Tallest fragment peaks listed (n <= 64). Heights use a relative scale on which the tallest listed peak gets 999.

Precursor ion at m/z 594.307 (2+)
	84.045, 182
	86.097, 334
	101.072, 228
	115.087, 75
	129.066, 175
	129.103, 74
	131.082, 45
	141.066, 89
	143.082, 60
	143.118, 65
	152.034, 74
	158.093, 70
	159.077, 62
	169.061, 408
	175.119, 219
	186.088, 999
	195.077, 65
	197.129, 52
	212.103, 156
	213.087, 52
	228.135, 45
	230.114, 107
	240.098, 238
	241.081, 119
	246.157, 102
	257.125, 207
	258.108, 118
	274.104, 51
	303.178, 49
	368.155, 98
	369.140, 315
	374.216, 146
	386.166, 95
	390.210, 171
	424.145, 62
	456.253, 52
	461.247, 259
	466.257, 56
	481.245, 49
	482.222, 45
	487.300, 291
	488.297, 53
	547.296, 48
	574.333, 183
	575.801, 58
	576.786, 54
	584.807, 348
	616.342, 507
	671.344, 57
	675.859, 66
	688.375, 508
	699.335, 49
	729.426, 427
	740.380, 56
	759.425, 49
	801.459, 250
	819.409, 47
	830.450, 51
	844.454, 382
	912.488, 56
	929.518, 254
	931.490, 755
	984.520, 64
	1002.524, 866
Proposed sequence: GQASDIEIQAR - 0.99
Modified residues: none
Explained intensity: 59%
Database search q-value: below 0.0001
Observed mass: 1186.599 Da
Order not shown by the fragments: G1-Q2
Fragment assignments:
* 84.05 = immonium E-H2O
* 86.10 = immonium L/I
* 101.07 = immonium Q
* 131.08 = int. AS-CO
* 141.07 = int. AS-H2O
* 158.09 = a2
* 159.08 = int. AS
* 169.06 = b2-NH3
* 175.12 = y1
* 186.09 = b2
* 240.10 = b3-NH3
* 246.16 = y2
* 257.13 = b3
* 274.10 = int. ASD
* 374.22 = y3
* 487.30 = y4
* 616.34 = y5
* 729.43 = y6
* 844.45 = y7
* 931.49 = y8
* 984.52 = y9-H2O
* 1002.52 = y9

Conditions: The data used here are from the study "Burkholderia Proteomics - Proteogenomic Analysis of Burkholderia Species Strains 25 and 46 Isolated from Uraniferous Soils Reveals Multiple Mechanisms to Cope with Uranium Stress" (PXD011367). The sample was obtained from Burkholderia sp. H5.7(2011). Sample conditions: strain: SRS-46; genome: SAMN08567954; material: cells; treatment: untreated (no uranium); dose: 0 µM uranium; time: 1 day; medium: 4 M medium with 0.04% yeast extract. Enzyme: trypsin. Instrument of acquisition: Q Exactive.